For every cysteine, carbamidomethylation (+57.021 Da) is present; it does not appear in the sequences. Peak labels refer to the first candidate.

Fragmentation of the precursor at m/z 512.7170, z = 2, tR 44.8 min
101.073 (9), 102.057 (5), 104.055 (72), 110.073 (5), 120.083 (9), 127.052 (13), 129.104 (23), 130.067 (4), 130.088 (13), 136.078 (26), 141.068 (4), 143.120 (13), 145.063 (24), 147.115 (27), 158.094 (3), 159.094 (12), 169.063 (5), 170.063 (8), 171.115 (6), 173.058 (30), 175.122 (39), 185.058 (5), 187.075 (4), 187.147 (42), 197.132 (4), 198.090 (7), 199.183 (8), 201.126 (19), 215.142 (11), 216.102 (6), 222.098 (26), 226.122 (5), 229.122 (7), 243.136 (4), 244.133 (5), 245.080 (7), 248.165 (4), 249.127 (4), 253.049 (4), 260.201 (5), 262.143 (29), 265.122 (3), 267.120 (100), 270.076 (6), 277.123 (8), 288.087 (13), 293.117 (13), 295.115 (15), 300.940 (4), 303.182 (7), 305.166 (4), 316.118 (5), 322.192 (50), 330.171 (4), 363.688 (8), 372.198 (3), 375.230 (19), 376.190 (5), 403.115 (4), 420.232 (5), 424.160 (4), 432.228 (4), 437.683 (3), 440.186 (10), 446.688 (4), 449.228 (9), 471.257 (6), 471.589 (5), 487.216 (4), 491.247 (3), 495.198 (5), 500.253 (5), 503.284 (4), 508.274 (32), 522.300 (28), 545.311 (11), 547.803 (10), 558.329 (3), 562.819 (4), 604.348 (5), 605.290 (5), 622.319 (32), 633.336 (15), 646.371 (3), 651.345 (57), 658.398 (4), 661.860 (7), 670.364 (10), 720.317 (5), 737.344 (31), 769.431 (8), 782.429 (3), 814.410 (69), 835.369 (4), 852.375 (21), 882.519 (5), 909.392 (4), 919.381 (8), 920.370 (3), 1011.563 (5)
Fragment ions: {"120.083": "Imm-F", "145.063": "a2+", "158.094": "y1-NH3+", "159.094": "Imm-W", "173.058": "b2+", "175.122": "y1+", "270.076": "b3-H2O+", "288.087": "b3+", "305.166": "y2-NH3+", "322.192": "y2+", "403.115": "b4+", "446.688": "y7-NH3++", "491.247": "y3-NH3+", "508.274": "y3+", "605.290": "y4-NH3+", "622.319": "y4+", "720.317": "y5-NH3+", "737.344": "y5+", "852.375": "y6+", "909.392": "y7+"}
Suggested sequence: DGDDNWFR
Probability: 0.99
Modifications: none
Formula: C44H57N13O16
Theoretical neutral mass: 1023.4046 Da
Mass error: +14.5 ppm
Matched intensity: 26%
Protein match: Coproheme decarboxylase (hemQ, A0A1D2LJE6)
Residues: 150-157
Taxon: Brochothrix thermosphacta
Measured neutral mass: 1023.419 Da
Probable second peptide in the scan: VADEIEIVGIHDTK, 3+, precursor 513.61. Ions: y1+ 147.115, b2+ 171.115, y2+ 248.165, y4+ 500.253, y6+ 670.364, y7+ 769.431, y8+ 882.519, y9+ 1011.563

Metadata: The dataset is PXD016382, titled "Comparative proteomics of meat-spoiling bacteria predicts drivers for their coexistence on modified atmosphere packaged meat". Peptides were produced with trypsin as the protease. MS instrument: Q Exactive HF-X | fragmentation: HCD.